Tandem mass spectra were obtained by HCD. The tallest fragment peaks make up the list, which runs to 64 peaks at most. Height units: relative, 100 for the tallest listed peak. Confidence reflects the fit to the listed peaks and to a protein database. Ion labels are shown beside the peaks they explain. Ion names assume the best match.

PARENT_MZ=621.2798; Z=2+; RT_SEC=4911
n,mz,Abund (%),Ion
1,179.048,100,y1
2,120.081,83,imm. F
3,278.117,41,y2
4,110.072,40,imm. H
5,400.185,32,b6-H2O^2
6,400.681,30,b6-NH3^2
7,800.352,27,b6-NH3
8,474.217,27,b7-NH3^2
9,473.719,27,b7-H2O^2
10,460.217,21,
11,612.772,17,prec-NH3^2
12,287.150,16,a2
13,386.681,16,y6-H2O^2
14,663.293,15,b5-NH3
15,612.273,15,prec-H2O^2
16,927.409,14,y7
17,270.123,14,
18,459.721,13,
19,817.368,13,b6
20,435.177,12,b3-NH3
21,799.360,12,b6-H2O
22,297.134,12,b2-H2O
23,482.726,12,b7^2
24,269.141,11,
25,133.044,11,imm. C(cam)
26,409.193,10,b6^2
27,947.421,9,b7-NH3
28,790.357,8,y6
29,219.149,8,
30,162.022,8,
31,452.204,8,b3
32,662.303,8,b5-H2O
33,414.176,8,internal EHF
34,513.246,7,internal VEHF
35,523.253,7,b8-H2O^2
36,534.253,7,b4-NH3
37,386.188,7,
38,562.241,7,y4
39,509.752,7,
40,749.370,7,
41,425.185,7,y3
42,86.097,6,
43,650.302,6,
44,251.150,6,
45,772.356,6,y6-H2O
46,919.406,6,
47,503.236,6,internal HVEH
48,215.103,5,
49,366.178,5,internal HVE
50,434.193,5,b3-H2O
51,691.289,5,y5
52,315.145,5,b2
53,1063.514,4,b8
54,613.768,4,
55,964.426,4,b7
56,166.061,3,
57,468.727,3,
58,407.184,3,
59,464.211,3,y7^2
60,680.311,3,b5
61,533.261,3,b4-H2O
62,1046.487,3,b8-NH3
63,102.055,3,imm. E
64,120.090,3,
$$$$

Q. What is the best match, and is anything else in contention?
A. QWHVEHFVC[Carbamidomethyl] (0.99)

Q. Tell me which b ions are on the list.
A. b2, b3, b5, b6, b7 and b8.

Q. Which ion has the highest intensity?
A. The annotation at m/z 179.048 is y1, which stands for the last residue (C), charge 1+.